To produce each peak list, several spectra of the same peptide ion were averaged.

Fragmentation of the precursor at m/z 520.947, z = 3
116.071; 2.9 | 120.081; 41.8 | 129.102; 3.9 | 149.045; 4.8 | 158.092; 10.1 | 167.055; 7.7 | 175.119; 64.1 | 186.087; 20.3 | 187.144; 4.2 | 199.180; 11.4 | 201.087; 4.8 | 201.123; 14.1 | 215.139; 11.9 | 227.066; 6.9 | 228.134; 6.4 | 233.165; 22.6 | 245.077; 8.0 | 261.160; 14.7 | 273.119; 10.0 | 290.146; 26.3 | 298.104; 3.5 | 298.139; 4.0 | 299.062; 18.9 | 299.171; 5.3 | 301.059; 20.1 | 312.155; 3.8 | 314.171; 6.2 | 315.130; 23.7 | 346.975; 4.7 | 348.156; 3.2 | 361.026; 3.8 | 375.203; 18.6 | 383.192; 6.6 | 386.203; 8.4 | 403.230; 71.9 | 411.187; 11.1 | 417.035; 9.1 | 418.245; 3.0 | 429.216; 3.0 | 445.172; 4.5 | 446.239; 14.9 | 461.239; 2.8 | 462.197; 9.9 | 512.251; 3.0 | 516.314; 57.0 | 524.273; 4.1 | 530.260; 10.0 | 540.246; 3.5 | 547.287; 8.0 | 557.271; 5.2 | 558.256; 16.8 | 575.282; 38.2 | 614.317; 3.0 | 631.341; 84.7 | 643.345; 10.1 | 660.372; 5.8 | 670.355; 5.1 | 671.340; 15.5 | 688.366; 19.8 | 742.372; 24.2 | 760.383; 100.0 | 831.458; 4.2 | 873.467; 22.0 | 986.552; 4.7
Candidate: FLNAEIIEDILDR, near certain
Formula: C70H113N17O23 | Backbone bonds with an ion: 11 of 12 | Source protein: Aspartate--tRNA ligase (aspS, P21889) | Taxon: Escherichia coli | Residues the ladder does not order: F1-L2
Ions assigned: 175.119 y1, 290.146 y2, 403.230 y3, 516.314 y4, 631.341 y5, 760.383 y6, 873.467 y7, 986.552 y8, 261.160 b2, 375.203 b3, 446.239 b4, 575.282 b5, 688.366 b6, 158.092 y1-NH3, 273.119 y2-NH3, 386.203 y3-NH3, 614.317 y5-NH3, 742.372 y6-H2O, 429.216 b4-NH3, 557.271 b5-H2O, 558.256 b5-NH3, 670.355 b6-H2O, 671.340 b6-NH3, 233.165 a2, 418.245 a4, 547.287 a5, 660.372 a6, 186.087 internal NA, 201.087 internal AE, 227.066 internal ED-H2O, 228.134 internal LN, 245.077 internal ED, 299.171 internal LNA, 314.171 internal AEI, 315.130 internal NAE, 120.081 imm(F)

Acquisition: Material from Escherichia coli was analysed. The experiment used HCD for fragmentation.